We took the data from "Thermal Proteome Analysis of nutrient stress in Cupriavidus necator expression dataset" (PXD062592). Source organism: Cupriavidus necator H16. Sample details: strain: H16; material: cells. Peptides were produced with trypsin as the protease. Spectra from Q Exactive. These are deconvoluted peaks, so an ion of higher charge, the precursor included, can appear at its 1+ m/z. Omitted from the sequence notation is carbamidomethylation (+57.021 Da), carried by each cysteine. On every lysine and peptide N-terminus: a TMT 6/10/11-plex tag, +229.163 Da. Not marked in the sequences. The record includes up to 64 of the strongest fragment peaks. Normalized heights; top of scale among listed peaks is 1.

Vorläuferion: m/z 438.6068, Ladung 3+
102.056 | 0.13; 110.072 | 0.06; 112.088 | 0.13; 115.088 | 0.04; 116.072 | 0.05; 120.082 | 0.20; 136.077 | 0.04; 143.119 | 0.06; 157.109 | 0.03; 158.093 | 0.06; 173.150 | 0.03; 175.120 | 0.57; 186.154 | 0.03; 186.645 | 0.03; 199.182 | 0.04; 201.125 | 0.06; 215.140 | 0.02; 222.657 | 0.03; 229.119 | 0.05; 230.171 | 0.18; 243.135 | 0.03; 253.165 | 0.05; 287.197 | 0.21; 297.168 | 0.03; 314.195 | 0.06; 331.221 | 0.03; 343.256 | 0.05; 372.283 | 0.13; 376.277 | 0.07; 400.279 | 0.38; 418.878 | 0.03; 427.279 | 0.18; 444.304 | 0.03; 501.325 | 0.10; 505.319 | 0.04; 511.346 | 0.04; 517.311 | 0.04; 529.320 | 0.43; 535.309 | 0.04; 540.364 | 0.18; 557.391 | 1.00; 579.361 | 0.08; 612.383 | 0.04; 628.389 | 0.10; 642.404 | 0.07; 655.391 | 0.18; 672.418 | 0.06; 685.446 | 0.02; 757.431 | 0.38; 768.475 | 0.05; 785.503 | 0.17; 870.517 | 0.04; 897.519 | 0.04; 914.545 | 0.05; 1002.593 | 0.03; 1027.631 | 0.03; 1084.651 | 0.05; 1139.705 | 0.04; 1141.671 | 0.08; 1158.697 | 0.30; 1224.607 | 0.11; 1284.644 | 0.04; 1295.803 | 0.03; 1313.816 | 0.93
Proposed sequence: GIELDLLRR, firm, 99%
Chemical formula: C55[13C]4H105N16[15N]O16
Theoretical neutral mass: 1312.8030 Da
Explained intensity: 74%
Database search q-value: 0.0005
Source protein: Quinolinate synthase (nadA, Q0K7A8)
Protein positions: 226-234
Observed mass: 1312.799 Da
Peak identities:
102.056: E immonium
112.088: R-NH3 immonium
157.109: y1-H2O
158.093: y1-NH3
175.120: y1
201.125: int LD-CO
215.140: int IE-CO
222.657: y3²⁺
229.119: int LD
230.171: cleaved tag
243.135: int IE
314.195: y2-NH3
331.221: y2
372.283: a2
400.279: b2
427.279: y3-NH3
444.304: y3
501.325: a3
529.320: b3
540.364: y4-NH3
557.391: y4
642.404: b4
655.391: y5-NH3
672.418: y5
757.431: b5
768.475: y6-NH3
785.503: y6
870.517: b6
897.519: y7-NH3
914.545: y7
1027.631: y8
1139.705: b8
1313.816: prec